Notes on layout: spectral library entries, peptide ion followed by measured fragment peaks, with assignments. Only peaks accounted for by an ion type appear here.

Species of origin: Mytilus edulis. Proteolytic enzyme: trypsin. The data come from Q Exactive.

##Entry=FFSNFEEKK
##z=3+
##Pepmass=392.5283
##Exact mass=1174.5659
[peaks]
- 84.044 <2> immonium E-18
- 84.081 <10> immonium K-17
- 87.055 <2> immonium N
- 102.055 <3> immonium E
- 120.080 <100> immonium F
- 129.102 <14> y1-18
- 130.086 <4> y1-17
- 147.112 <7> y1
- 202.081 <4> int. SN
- 258.144 <1> y4-18(2+)
- 267.148 <6> y4(2+)
- 275.207 <4> y2
- 277.117 <2> int. FE
- 295.144 <2> b2
- 386.237 <2> y3-18
- 404.249 <2> y3
- 441.217 <2> y7(2+)
- 515.282 <2> y4-18
- 533.292 <3> y4
- 680.358 <5> y5
- 794.400 <2> y6
- 881.435 <4> y7
//
Conf.: 99%

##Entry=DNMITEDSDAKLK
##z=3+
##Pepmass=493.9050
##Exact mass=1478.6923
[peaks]
- 104.053 <25> immonium M
- 129.102 <61> y1-18
- 130.086 <12> y1-17
- 147.112 <18> y1
- 200.139 <17> int. AK
- 202.082 <20> a2
- 203.102 <59> int. TE-28
- 212.066 <24> b2-18
- 213.050 <25> b2-17
- 230.077 <100> b2
- 231.098 <30> int. TE
- 260.196 <18> y2
- 318.092 <12> int. DSD
- 344.090 <34> b3-17
- 346.123 <11> int. TED
- 361.116 <11> b3
- 388.291 <16> y3
- 389.130 <10> int. DSDA
- 444.227 <14> y8-18(2+)
- 459.327 <31> y4
- 503.754 <21> y9(2+)
- 574.354 <18> y5
- 661.387 <34> y6
- 776.413 <75> y7
- 905.451 <33> y8
- 1006.503 <47> y9
//
Conf.: 99%

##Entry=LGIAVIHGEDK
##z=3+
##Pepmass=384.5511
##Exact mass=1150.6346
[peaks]
- 84.045 <2> immonium E-18
- 84.081 <16> immonium K-17
- 86.096 <100> immonium L/I
- 88.039 <4> immonium D
- 102.055 <2> immonium E
- 110.071 <18> immonium H
- 129.102 <16> y1-18
- 130.086 <8> y1-17
- 143.117 <44> a2
- 147.112 <11> y1
- 171.112 <20> b2
- 195.087 <4> int. HG
- 242.148 <11> int. GIA
- 251.149 <4> int. IH
- 262.138 <8> y2
- 284.195 <2> b3
- 293.135 <5> y5(2+)
- 341.217 <2> int. GIAV
- 399.210 <2> y7(2+)
- 434.728 <5> y8(2+)
- 439.155 <5> int. HGED
- 448.202 <11> y4
- 585.260 <20> y5
- 698.342 <11> y6
- 797.410 <5> y7
- 868.450 <12> y8
//
Conf.: 99%

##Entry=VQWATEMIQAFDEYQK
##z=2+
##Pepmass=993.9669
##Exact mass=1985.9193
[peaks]
- 159.091 <30> immonium W
- 211.107 <25> b2-17
- 228.133 <100> b2
- 231.095 <12> int. TE
- 245.076 <16> int. DE
- 257.159 <7> y2-18
- 258.121 <16> int. WA
- 258.144 <15> y2-17
- 275.170 <17> y2
- 362.136 <13> int. TEM
- 386.180 <7> int. QWA
- 414.216 <32> b3
- 433.171 <7> int. ATEM
- 438.231 <28> y3
- 485.249 <20> b4
- 567.273 <35> y4
- 682.303 <31> y5
- 829.367 <60> y6
- 846.377 <14> b7
- 900.408 <73> y7
- 1010.458 <19> y8-18
- 1011.439 <43> y8-17
- 1028.469 <44> y8
- 1141.547 <52> y9
- 1272.586 <56> y10
- 1401.633 <34> y11
- 1502.675 <60> y12
- 1573.718 <46> y13
- 1759.802 <34> y14
//
Conf.: 99%

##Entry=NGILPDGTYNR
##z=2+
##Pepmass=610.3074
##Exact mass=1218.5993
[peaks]
- 86.097 <82> immonium L/I
- 87.055 <5> a1
- 136.075 <19> immonium Y
- 144.076 <9> a2
- 172.071 <45> b2
- 175.119 <13> y1
- 213.086 <4> int. PD
- 257.160 <11> a3
- 267.144 <5> b3-18
- 268.128 <9> b3-17
- 285.155 <71> b3
- 411.690 <13> y7(2+)
- 592.302 <11> b6-18
- 725.317 <11> y6
- 805.344 <7> y7-17
- 822.372 <100> y7
- 935.456 <42> y8
//
Conf.: 99%

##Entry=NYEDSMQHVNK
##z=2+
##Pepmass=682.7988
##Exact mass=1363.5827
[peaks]
- 102.055 <16> immonium E
- 110.071 <17> immonium H
- 129.102 <100> y1-18
- 130.086 <16> y1-17
- 136.076 <80> immonium Y
- 147.113 <30> y1
- 237.134 <6> int. HV
- 250.118 <77> a2
- 261.156 <25> y2
- 278.113 <18> b2
- 407.156 <7> b3
- 497.282 <17> y4
- 625.339 <7> y5
- 843.407 <13> y7
- 958.434 <20> y8
- 1069.478 <6> y9-18
- 1070.462 <6> y9-17
- 1087.486 <28> y9
//
Conf.: 99%